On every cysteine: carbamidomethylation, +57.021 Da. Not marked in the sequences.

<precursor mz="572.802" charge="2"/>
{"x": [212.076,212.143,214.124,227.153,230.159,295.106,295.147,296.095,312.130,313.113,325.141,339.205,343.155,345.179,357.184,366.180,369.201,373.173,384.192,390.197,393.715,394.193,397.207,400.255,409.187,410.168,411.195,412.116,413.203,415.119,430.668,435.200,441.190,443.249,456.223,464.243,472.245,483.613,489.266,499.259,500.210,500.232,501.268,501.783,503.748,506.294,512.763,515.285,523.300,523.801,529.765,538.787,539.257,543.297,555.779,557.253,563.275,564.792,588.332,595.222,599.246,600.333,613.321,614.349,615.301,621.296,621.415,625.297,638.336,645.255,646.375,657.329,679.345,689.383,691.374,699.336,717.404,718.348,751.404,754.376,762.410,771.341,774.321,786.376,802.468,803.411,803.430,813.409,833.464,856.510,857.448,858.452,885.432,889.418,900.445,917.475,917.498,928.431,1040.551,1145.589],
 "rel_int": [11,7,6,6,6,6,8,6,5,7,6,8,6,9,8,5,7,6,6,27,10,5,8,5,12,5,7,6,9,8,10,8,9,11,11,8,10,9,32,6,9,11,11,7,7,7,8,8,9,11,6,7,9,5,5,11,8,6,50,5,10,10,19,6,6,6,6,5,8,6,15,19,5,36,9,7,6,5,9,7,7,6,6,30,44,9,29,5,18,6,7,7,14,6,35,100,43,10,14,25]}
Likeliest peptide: NINNTVVNEK - secure, 99%
PTMs: none
Formula: C47H81N15O18
Intensity explained: 30%
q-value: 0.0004
From protein: protein-disulfide reductase (PBANKA_0820200, A0A509AL09)
Residues: 50-59
Observed mass: 1143.589 Da
Order taken from the database: N1-I2, N8-K10
Ions assigned: 373.173 -> y3-17, 390.197 -> y3, 456.223 -> b4, 472.245 -> y4-17, 489.266 -> y4, 539.257 -> b5-18, 588.332 -> y5, 638.336 -> b6-18, 689.383 -> y6, 803.430 -> y7, 900.445 -> y8-17, 917.475 -> y8

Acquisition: Protein digestion was performed with trypsin. Acquisition was done on timsTOF Pro.